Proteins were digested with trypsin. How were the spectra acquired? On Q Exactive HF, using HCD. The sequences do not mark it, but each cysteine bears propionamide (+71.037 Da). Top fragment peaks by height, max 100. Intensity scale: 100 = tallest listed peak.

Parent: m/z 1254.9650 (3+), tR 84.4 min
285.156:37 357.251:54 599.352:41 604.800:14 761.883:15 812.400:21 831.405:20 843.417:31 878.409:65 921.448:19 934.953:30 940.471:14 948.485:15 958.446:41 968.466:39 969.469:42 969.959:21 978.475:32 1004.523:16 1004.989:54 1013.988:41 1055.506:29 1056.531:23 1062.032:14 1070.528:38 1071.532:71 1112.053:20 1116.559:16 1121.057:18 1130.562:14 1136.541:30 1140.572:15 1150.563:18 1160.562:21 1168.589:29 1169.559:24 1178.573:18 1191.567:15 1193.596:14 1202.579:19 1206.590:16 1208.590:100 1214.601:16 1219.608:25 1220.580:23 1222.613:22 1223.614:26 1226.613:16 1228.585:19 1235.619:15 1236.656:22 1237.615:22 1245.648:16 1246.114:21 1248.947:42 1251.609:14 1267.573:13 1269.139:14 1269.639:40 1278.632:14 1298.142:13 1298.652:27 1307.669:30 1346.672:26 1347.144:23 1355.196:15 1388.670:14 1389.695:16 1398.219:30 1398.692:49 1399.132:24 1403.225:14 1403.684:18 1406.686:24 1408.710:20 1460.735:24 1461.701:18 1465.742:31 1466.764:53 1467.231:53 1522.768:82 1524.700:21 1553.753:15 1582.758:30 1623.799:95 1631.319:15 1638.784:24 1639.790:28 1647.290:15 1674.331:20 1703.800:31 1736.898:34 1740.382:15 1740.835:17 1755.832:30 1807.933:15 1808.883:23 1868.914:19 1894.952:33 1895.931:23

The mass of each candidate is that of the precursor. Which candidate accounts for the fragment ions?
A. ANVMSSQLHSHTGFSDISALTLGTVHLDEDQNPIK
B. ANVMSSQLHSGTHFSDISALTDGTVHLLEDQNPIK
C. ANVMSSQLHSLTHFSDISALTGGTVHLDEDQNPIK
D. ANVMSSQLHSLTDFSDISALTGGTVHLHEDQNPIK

Option C: ANVMSSQLHSLTHFSDISALTGGTVHLDEDQNPIK. Matched b and y ions by option: 24 for A, 13 for B, 45 for C and 17 for D.

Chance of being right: 0.90
Peak identities: 285.16 b3, 357.25 y3, 599.35 y5, 604.80 y10^2+, 761.88 y14^2+, 812.40 y15^2+, 831.41 b8, 843.42 y7, 878.41 b16^2+, 934.95 b17^2+, 940.47 a9, 958.45 y8, 968.47 b9, 969.47 b18-H2O^2+, 969.96 b18-NH3^2+, 978.48 b18^2+, 1004.52 y19^2+, 1004.99 b19-H2O^2+, 1013.99 b19^2+, 1055.51 b10, 1062.03 y20^2+, 1070.53 b20^2+, 1071.53 y9, 1112.05 b21-H2O^2+, 1121.06 b21^2+, 1140.57 b22-H2O^2+, 1150.56 b11-H2O, 1168.59 b11, 1169.56 b23-NH3^2+, 1191.57 y10-NH3, 1208.59 y10, 1219.61 b24-H2O^2+, 1228.59 b24^2+, 1248.95 parent-H2O^3+, 1251.61 b12-H2O, 1269.14 b25-H2O^2+, 1269.64 b12, 1298.14 y24^2+, 1298.65 y24^2+ 13C, 1307.67 y11, 1346.67 b26^2+, 1388.67 b13-H2O, 1389.70 y26-NH3^2+, 1398.22 y26^2+, 1403.23 b27^2+, 1406.69 b13, 1408.71 y12, 1460.74 b28^2+, 1465.74 y13, 1522.77 y14, 1553.75 b14, 1582.76 b30^2+, 1623.80 y15, 1674.33 y31^2+, 1703.80 b32^2+, 1736.90 y16, 1755.83 b16, 1807.93 y17, 1808.88 b34^2+, 1868.91 b17, 1894.95 y18